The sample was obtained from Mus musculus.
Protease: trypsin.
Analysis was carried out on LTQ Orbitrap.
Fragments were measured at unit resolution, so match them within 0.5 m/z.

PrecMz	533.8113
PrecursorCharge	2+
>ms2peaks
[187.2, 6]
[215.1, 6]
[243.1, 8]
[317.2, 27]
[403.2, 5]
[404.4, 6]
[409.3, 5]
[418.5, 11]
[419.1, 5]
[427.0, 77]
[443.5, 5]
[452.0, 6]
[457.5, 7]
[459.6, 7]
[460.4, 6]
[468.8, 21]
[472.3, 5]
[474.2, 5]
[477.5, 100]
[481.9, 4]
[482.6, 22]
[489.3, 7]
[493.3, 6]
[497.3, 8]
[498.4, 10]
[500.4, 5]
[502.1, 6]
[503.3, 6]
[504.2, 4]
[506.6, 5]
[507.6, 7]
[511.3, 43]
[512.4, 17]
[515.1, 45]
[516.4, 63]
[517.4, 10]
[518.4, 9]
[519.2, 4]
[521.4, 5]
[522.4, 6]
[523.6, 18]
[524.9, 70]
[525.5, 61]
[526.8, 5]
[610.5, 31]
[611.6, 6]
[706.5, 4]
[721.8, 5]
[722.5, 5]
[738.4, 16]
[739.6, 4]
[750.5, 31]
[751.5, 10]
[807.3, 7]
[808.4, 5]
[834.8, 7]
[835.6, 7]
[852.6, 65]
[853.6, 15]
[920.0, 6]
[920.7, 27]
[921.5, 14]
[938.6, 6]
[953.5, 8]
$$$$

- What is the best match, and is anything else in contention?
  ITNQVH[Carbamidomethyl]GLK
Chance of being right: 90%

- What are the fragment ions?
  187.2 -> a2, 215.1 -> b2, 317.2 -> y3, 427.0 -> y7++, 477.5 -> y8++, 511.3 -> y4, 512.4 -> y4 isotope, 524.9 -> p-H2O++, 610.5 -> y5, 611.6 -> y5 isotope, 738.4 -> y6, 750.5 -> b6, 751.5 -> b6 isotope, 835.6 -> y7-NH3, 852.6 -> y7, 853.6 -> y7 isotope, 920.7 -> b8, 921.5 -> b8 isotope, 953.5 -> y8